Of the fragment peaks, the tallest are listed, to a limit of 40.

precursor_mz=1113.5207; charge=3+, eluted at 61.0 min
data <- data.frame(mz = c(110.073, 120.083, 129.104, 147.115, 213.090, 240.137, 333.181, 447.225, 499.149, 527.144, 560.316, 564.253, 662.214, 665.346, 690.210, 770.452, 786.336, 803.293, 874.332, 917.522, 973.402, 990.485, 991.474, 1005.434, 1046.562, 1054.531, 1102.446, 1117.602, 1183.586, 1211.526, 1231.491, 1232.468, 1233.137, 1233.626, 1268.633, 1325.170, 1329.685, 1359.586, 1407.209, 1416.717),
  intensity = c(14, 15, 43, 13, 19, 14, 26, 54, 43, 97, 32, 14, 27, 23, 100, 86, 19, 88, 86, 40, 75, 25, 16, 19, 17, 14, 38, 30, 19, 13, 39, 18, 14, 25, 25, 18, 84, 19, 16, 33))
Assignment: C(pyrocam)MDHYLAVEEKPDFGFSPDAEFPIINGEK (0.70); else anything else (0.30)
Measured neutral mass: 3337.540 Da
Labelled peaks:
- imm. H, 110.073
- imm. F, 120.083
- y1-H2O, 129.104
- y1, 147.115
- PD internal, 213.090
- y3, 333.181
- y4, 447.225
- a4, 499.149
- b4, 527.144
- y5, 560.316
- PDFGF internal, 564.253
- a5, 662.214
- y12^2, 665.346
- b5, 690.210
- y7, 770.452
- b13^2, 786.336
- b6, 803.293
- b7, 874.332
- y8, 917.522
- b8, 973.402
- y18^2, 990.485
- b17^2, 1005.434
- y9, 1046.562
- y19^2, 1054.531
- b9, 1102.446
- y10, 1117.602
- y21^2, 1183.586
- b21^2, 1211.526
- b10, 1231.491
- y23^2, 1268.633
- y24^2, 1325.170
- y12, 1329.685
- b11, 1359.586
- y13, 1416.717

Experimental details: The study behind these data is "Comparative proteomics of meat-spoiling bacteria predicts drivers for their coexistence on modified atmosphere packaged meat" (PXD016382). Sample conditions: material: bacterial cells; medium: meat simulation medium; time: exponential growth phase. Digested with trypsin. Setup: Q Exactive HF-X, HCD.